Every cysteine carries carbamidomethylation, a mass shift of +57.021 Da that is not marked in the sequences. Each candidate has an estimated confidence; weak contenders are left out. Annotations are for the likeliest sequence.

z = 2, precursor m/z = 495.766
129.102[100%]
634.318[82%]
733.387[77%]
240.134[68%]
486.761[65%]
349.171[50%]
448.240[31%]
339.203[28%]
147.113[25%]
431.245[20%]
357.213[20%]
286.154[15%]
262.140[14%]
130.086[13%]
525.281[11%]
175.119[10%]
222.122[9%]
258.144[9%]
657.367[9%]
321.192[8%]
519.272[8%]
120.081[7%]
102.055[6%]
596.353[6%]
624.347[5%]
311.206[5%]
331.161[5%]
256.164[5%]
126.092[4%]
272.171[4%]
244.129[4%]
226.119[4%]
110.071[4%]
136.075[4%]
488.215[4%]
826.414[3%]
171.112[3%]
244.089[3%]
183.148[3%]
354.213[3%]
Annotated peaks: {"y1": 147.113, "y2": 262.140, "y3": 349.171, "y4": 448.240, "y5": 634.318, "y6": 733.387, "y7++": 431.245, "b2": 258.144, "b3": 357.213, "y1-H2O": 129.102, "y1-NH3": 130.086, "y2-H2O": 244.129, "y3-H2O": 331.161, "b2-H2O": 240.134, "b3-H2O": 339.203, "b4-H2O": 525.281, "b5-H2O": 624.347, "b7-H2O": 826.414, "a1": 102.055, "precursor-H2O++": 486.761, "int(VW)": 286.154, "int(WVSD)": 488.215}
What it could be:
- EKVWVSDK | 99%
Mods: none
Share of listed intensity explained: 87%
Cleavages seen: 7 of 7
Protein match: Xaa-Pro aminopeptidase 1 (XPNPEP1, Q9NQW7)
Species: Homo sapiens
Measured neutral mass: 989.517 Da
Residues whose order the peaks leave open: none

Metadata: The sample was sourced from Homo sapiens. Peptides were produced with trypsin as the protease. Peptide fragmentation: HCD.